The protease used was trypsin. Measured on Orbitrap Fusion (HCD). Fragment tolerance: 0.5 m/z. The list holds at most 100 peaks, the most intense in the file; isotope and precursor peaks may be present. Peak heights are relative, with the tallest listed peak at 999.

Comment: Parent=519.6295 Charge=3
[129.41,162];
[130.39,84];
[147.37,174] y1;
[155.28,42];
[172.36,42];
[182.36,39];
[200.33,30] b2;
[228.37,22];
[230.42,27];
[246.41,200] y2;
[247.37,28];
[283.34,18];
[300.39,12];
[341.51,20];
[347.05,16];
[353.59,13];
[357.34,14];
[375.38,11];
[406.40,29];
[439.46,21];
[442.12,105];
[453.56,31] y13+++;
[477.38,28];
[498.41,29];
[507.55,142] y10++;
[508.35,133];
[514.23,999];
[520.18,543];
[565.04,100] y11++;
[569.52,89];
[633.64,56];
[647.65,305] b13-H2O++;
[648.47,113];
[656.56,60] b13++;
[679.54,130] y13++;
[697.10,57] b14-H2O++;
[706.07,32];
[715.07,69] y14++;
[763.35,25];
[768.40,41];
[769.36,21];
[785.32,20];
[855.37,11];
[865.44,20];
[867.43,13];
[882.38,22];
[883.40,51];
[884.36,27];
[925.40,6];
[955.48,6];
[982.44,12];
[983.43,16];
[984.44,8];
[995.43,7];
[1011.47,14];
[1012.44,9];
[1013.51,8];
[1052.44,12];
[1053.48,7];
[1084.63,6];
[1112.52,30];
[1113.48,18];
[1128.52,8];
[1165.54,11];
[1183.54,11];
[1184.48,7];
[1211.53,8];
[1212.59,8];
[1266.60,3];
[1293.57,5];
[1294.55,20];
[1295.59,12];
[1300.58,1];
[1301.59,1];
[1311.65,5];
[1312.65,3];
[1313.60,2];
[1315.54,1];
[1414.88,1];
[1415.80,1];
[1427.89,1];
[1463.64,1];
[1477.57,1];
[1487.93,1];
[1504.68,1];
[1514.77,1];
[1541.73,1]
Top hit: QATKDAGRIAGLEVK
Match probability: 98%
Next best: nothing close
PTMs: none
Precursor error: -1.0 ppm
Backbone bonds with an ion: 6 of 14
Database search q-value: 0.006